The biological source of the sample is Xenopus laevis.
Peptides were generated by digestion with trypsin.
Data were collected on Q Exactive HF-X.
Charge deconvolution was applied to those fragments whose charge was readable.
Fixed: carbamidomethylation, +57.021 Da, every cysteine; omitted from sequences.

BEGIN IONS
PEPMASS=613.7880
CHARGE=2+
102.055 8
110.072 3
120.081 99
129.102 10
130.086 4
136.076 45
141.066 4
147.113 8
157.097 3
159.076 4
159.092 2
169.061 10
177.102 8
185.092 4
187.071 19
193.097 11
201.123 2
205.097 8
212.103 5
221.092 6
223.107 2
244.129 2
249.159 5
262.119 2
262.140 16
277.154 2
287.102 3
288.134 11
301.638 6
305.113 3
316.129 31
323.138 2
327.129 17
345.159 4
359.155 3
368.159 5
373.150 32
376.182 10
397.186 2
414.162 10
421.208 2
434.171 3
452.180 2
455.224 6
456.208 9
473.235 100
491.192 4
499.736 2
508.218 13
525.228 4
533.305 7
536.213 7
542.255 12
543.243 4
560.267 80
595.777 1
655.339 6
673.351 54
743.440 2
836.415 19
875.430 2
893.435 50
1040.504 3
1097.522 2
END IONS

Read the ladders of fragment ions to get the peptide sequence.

Converting the precursor at m/z 613.7880 (2+) to neutral mass gives 1225.561 Da.

y ladder (C-terminus first), start = water + proton (19.018):
y1 147.113: +128.095 = K
y2 262.140: +115.027 = D
y3 376.182: +114.042 = N
y4 473.235: +97.053 = P
y5 560.267: +87.032 = S
y6 673.351: +113.084 = L/I
y7 836.415: +163.064 = Y
y8 893.435: +57.020 = G
y9 1040.504: +147.069 = F
y10 1097.522: +57.018 = G
End of the y ladder to MH+: 129.05 = E

The matching peptide is EGFGYLSPNDK; 1225.562 Da is its calculated mass. Caveat: nothing in these steps tells L from I.

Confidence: 99%
Marked peaks: 147.113 [y1 +K]; 262.140 [y2 +D]; 376.182 [y3 +N]; 473.235 [y4 +P]; 560.267 [y5 +S]; 673.351 [y6 +L]; 836.415 [y7 +Y]; 893.435 [y8 +G]; 1040.504 [y9 +F]; 1097.522 [y10 +G]; 187.071 [b2 +EG]; 129.102 [y1-H2O]; 130.086 [y1-NH3]; 244.129 [y2-H2O]; 359.155 [y3-NH3]; 455.224 [y4-H2O]; 456.208 [y4-NH3]; 542.255 [y5-H2O]; 543.243 [y5-NH3]; 655.339 [y6-H2O]; 875.430 [y8-H2O]; 169.061 [b2-H2O]; 316.129 [b3-H2O]; 373.150 [b4-H2O]; 536.213 [b5-H2O]; 102.055 [a1]; 159.076 [a2]; 157.097 [SP-CO internal]; 177.102 [GF-CO internal]; 185.092 [SP internal]; 193.097 [GY-CO internal]; 201.123 [LS internal]; 205.097 [GF internal]; 212.103 [PN internal]; 221.092 [GY internal]; 249.159 [YL-CO internal]; 262.119 [GFG internal]; 277.154 [YL internal]; 327.129 [PND internal]; 368.159 [FGY internal]; 414.162 [SPND internal]; 421.208 [GYLS internal]; 120.081 [imm(F)]; 136.076 [imm(Y)]